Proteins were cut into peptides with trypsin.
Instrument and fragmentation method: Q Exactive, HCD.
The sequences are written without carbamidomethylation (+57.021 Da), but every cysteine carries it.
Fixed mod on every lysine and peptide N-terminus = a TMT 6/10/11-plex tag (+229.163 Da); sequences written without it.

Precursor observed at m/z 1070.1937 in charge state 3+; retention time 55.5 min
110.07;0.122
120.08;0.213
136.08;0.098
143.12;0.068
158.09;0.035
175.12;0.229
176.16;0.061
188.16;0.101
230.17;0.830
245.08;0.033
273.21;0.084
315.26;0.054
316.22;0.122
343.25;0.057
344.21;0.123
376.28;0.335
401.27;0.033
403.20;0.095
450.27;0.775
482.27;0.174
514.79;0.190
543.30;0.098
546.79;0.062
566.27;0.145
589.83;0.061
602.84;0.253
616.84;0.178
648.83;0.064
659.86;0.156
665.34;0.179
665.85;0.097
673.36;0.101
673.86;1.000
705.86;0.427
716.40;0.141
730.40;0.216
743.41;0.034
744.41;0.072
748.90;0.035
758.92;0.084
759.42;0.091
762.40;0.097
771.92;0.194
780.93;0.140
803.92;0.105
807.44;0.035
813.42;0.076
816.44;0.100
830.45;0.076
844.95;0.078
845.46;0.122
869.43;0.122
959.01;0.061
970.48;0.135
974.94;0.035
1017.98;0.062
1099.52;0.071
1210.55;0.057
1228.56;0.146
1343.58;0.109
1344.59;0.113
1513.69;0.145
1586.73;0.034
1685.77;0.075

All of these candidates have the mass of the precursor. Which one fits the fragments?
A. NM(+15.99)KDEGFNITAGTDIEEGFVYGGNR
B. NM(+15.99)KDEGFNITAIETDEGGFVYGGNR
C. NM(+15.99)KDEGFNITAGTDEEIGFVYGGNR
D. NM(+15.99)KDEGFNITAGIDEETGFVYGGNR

D

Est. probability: 0.99
Assignments:
- 120.08: F immonium
- 136.08: Y immonium
- 158.09: y1-NH3
- 175.12: y1
- 230.17: whole tag
- 316.22: a1
- 344.21: b1
- 403.20: y4
- 482.27: b4 2+
- 546.79: b5 2+
- 566.27: y5
- 648.83: b7 2+
- 665.34: y6
- 705.86: b8 2+
- 762.40: b9 2+
- 803.92: b10-H2O 2+
- 869.43: y8
- 970.48: y9
- 1099.52: y10
- 1210.55: y11-H2O
- 1228.56: y11
- 1343.58: y12
- 1344.59: y12 iso1
- 1513.69: y14
- 1685.77: y16